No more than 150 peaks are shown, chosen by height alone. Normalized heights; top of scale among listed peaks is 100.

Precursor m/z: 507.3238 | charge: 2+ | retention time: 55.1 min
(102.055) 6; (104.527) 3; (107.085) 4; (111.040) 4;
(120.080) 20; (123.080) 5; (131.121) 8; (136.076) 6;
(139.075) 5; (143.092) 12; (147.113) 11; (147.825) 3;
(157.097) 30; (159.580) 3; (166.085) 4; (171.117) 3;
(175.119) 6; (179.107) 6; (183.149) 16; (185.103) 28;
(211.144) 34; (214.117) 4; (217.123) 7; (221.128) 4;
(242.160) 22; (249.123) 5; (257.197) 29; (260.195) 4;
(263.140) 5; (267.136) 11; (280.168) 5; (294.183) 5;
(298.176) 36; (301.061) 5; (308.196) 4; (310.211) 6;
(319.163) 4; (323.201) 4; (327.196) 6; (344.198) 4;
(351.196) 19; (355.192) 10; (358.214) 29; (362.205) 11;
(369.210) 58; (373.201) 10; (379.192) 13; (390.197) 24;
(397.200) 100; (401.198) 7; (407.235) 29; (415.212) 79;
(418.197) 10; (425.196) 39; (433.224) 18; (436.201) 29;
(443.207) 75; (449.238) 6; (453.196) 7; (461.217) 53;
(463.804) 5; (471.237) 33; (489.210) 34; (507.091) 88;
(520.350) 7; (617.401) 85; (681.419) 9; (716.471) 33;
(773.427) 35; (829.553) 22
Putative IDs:
- SPLVPIFLK: 99%
Modifications: none
Elemental formula: C51H84N10O11
Error: +0.9 ppm
Bonds covered: 7 of 8
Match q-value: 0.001
Precursor neutral mass: 1012.633 Da
Residues the ladder does not order: I6-F7
Peak identities: 120.080 = immonium F | 147.113 = y1 | 157.097 = a2 | 260.195 = y2 | 280.168 = b3-H2O | 298.176 = b3 | 310.211 = int(PLV) | 358.214 = int(PIF) | 463.804 = y8 2+ | 520.350 = y4 | 617.401 = y5 | 716.471 = y6 | 829.553 = y7

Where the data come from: Protease used: trypsin.